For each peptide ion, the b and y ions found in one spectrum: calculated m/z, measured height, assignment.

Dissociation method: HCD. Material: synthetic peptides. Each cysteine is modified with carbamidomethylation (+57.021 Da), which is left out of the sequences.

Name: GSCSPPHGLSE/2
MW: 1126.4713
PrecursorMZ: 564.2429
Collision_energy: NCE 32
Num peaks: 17
145.061 86 b2
148.060 101 y1
235.092 192 y2
305.091 67 b3
368.685 49 y7²⁺
392.123 20 b4
412.201 6 y8²⁺
492.216 47 y9²⁺
542.257 139 y5
639.310 187 y6
723.288 11 b7
736.362 999 y7
780.309 21 b8
823.394 386 y8
893.393 53 b9
980.425 20 b10
983.425 64 y9

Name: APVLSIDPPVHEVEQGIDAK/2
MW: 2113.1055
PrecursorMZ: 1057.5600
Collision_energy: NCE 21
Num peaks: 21
218.150 97 y2
268.166 41 b3
333.177 32 y3
381.250 69 b4
468.282 47 b5
581.366 56 b6
631.341 45 y6
696.393 999 b7
709.867 173 y13²⁺
760.384 40 y7
823.923 27 y15²⁺
867.439 50 y16²⁺
923.981 75 y17²⁺
948.989 161 b18²⁺
984.507 55 b19²⁺
1321.675 35 y12
1354.737 31 b13
1418.727 849 y13
1533.754 136 y14
1646.838 49 y15
1896.970 58 b18

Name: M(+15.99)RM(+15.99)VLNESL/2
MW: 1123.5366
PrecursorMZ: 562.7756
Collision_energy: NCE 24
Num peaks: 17
132.102 173 y1
219.134 752 y2
304.144 31 b2
332.169 32 b5²⁺
348.177 119 y3
389.191 264 b6²⁺
451.179 39 b3
453.712 999 b7²⁺
462.219 202 y4
497.228 842 b8²⁺
550.248 279 b4
575.304 88 y5
663.332 847 b5
674.372 14 y6
777.375 464 b6
906.417 939 b7
993.449 212 b8

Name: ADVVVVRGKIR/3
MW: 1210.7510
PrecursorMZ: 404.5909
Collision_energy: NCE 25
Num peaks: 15
175.119 29 y1
187.071 147 b2
286.140 79 b3
288.203 4 y2
315.214 12 y5²⁺
364.748 63 y6²⁺
385.208 14 b4
414.282 548 y7²⁺
416.298 1 y3
463.817 984 y8²⁺
473.319 12 y4
484.277 2 b5
513.351 999 y9²⁺
570.864 511 y10²⁺
629.421 1 y5

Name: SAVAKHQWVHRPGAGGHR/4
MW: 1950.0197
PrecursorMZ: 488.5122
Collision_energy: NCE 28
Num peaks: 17
159.076 216 b2
175.119 77 y1
315.502 46 y9³⁺
453.238 67 y12³⁺
472.750 262 y9²⁺
498.924 129 y13³⁺
522.284 199 y10²⁺
541.622 109 y14³⁺
554.279 63 y6
565.301 987 y15³⁺
592.977 57 b17³⁺
598.324 999 y16³⁺
615.324 243 y11²⁺
622.003 134 y17³⁺
651.332 94 y7
679.353 158 y12²⁺
747.882 201 y13²⁺

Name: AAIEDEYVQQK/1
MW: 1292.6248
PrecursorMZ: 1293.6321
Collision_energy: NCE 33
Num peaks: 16
147.113 91 y1
256.166 242 b3
275.171 322 y2
403.230 691 y3
500.235 369 b5
502.298 932 y4
629.278 933 b6
665.362 666 y5
792.341 999 b7
794.404 371 y6
891.409 421 b8
909.431 295 y7
1019.468 130 b9
1038.474 151 y8
1147.527 72 b10
1151.558 89 y9